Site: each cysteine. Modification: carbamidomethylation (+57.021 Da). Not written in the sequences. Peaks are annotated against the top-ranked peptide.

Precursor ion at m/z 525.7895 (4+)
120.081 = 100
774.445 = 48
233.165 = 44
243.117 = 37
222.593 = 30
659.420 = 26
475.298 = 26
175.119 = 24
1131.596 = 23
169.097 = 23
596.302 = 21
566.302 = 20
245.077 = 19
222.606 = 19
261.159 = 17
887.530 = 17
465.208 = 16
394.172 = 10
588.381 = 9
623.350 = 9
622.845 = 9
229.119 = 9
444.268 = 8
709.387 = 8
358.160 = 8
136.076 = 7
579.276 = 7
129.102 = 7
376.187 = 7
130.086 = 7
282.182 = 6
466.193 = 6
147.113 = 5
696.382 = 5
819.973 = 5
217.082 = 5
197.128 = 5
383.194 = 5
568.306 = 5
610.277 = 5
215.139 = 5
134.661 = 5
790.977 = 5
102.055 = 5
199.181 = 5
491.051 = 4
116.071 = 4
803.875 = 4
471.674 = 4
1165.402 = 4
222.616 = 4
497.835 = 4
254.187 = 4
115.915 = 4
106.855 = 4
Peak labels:
y(1) 175.12
y(4) 475.30
y(5) 588.38
y(6) 659.42
y(7) 774.45
y(8) 887.53
y(8)^2+ 444.27
y(10) 1131.60
y(10)^2+ 566.30
y(11)^2+ 622.85
y(12)^2+ 696.38
b(6) 596.30
b(7) 709.39
b(4)-H2O 394.17
b(5)-H2O 465.21
b(5)-NH3 466.19
b(6)-NH3 579.28
a(1) 102.06
a(6) 568.31
int AP 169.10
int DE-CO 217.08
int ID 229.12
int IF-CO 233.17
int DE 245.08
int IF 261.16
int PAI 282.18
int IDE 358.16
int FID 376.19
imm. F 120.08
y(11)^2+ 13C 623.35
ID: ENAPAIIFIDEIDAIATKR, almost certain
PTMs: none; Molecular formula: C94H154N24O30; Precursor mass error: +1.2 ppm; Explained intensity: 74%; Backbone bonds with an ion: 10 of 18; Neutral mass: 2099.129 Da; Order not fixed by the main ion series: E1-I6, D10-E11, A16-K18

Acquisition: Sampled organism(s): Homo sapiens. Sample conditions: material: kidney tissue; method: LC-MS/MS, Q Exactive HF. The digesting enzyme was trypsin. Fragmentation technique: HCD.